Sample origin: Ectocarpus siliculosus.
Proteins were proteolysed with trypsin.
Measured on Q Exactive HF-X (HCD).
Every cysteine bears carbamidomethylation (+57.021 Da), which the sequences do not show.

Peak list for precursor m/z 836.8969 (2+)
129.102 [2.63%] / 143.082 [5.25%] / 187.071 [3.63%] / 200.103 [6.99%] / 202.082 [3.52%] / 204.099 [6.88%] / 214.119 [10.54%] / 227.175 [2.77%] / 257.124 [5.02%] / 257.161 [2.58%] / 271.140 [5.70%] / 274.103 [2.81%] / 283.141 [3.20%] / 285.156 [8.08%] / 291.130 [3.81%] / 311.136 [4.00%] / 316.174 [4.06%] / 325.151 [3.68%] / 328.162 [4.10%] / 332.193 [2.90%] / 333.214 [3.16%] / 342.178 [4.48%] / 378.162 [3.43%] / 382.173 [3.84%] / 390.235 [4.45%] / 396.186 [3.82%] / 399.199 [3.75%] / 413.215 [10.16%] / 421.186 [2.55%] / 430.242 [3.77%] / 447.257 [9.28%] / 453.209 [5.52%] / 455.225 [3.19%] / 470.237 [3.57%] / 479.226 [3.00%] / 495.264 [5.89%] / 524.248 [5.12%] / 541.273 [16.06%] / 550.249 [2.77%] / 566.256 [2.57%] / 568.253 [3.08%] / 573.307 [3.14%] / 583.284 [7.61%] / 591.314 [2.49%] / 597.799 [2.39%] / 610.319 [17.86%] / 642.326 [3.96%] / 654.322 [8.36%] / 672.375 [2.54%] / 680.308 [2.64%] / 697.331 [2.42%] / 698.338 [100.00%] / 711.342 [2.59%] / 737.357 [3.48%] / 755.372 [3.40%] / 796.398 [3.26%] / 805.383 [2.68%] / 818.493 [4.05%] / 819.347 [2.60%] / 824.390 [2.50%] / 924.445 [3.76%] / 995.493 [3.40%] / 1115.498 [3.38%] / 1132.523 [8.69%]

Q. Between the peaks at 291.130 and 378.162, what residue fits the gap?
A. The step is 87.032; serine (S) has residue mass 87.032 and matches it.

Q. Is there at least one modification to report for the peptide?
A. None.

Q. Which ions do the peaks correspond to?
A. 204.099 y2, 291.130 y3, 378.162 y4, 550.249 y6, 1132.523 y13, 143.082 b2, 214.119 b3, 285.156 b4, 413.215 b5, 541.273 b6, 796.398 b9, 995.493 b12, 187.071 y2-NH3, 274.103 y3-NH3, 1115.498 y13-NH3, 396.186 b5-NH3, 524.248 b6-NH3, 257.161 a4, 200.103 internal AGA, 271.140 internal AAQ, 328.162 internal AQQ, 342.178 internal AAAQ, 399.199 internal AAQQ, 455.225 internal PSAGAA

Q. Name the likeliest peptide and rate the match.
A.
#1 AAAAQQPSAGAAQATSSNA	99%

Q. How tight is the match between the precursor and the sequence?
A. The deviation from the calculated m/z of 836.8979 is -1.2 ppm.